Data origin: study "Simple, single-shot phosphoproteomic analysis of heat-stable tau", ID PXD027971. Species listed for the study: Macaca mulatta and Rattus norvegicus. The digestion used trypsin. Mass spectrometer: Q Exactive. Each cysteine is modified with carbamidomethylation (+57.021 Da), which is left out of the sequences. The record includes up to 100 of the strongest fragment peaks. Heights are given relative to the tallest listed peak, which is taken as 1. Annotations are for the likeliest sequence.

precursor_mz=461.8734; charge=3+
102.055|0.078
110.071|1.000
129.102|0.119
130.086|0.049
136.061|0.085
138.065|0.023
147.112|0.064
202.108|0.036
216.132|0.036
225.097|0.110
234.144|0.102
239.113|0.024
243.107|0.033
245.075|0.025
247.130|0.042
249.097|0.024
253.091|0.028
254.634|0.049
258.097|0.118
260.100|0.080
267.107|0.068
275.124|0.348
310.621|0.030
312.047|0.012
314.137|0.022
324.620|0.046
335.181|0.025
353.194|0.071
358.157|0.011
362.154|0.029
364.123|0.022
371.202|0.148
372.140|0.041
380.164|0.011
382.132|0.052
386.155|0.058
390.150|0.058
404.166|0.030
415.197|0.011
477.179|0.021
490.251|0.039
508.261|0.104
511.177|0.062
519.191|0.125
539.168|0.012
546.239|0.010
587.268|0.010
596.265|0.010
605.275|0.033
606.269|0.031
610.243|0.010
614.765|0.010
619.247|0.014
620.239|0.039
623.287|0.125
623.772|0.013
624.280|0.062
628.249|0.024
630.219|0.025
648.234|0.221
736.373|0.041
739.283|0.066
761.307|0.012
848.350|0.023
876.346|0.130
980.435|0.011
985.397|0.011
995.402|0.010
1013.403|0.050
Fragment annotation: imm(E) (102.055), imm(H) (110.071), y1-H2O (129.102), y1-NH3 (130.086), b2++ (138.065), y1 (147.112), y2-H2O (216.132), int HS (225.097), y2 (234.144), int HE-CO (239.113), int ED (245.075), a2 (247.130), int HE-H2O (249.097), int DH (253.091), y4++ (254.634), b4++ (260.100), int HE (267.107), b2 (275.124), b5++ (324.620), y3-H2O (353.194), int DEI (358.157), int HHS (362.154), int HED-H2O (364.123), y3 (371.202), int HED (382.132), b3-H2O (386.155), int DHH (390.150), b3 (404.166), int DHHS (477.179), y4-H2O (490.251), y4 (508.261), int HEDE (511.177), b4 (519.191), y9-H2O++ (546.239), y5-H2O (605.275), b10-H2O++ (610.243), y10-H2O++ (614.765), b10++ (619.247), a5 (620.239), y5 (623.287), y10++ (623.772), b5-H2O (630.219), b5 (648.234), y6 (736.373), a7 (848.350), b7 (876.346), y8 (980.435), b8 (1013.403)
Assignment: HHEDEIDHHSK
Estimated confidence: near certain
PTMs: none | Theoretical neutral mass: 1382.5963 Da | Precursor error: +1.5 ppm | Share of listed intensity explained: 85% | Observed mass: 1382.598 Da | Residues whose order the peaks leave open: none